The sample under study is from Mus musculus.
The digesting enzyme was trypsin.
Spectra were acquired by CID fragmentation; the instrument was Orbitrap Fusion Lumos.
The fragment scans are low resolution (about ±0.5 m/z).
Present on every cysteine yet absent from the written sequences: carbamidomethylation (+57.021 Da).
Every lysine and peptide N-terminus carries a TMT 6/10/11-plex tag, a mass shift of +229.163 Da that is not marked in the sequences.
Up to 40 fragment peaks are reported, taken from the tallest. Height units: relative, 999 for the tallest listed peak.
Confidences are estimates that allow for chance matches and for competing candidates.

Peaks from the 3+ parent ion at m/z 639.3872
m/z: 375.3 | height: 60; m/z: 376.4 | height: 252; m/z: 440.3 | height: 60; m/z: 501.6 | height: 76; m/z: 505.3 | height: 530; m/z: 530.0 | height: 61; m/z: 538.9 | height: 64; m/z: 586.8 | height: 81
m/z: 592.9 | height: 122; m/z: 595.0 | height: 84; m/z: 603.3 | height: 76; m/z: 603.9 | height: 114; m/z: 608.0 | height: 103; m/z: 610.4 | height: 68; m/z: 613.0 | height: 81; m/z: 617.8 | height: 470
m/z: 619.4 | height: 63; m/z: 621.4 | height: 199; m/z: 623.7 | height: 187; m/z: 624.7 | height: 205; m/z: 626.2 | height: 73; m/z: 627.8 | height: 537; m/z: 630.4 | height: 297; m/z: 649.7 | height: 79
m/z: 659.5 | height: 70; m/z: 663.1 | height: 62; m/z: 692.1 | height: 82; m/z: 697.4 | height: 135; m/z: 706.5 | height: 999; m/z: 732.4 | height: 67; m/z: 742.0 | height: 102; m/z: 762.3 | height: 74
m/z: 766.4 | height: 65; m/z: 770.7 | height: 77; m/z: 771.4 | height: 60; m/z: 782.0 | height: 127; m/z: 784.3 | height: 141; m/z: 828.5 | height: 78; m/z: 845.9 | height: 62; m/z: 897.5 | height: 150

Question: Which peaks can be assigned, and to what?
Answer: y(1) +K = 376.4 | y(2) +E = 505.3 | y(4) +NI = 732.4 | y(9)^2 = 610.4 | b(4) = 697.4 | b(6) +SI = 897.5 | b(9)^2 +GET = 592.9 | b(11)^2 +NI = 706.5 | b(5)-18 = 766.4 | b(6)-18^2 = 440.3

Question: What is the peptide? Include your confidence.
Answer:
1) LLLQSIGETNIEK | 99%

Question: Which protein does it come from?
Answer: Zinc finger CCHC domain-containing protein 10 (Zcchc10, Q9CX48), residues 63 to 75.

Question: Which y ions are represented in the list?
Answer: y1, y2, y4 and y9.

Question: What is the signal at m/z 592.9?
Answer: For m/z 592.9, the assignment is b(9)^2: the first 9 residues (LLLQSIGET), charge 2+.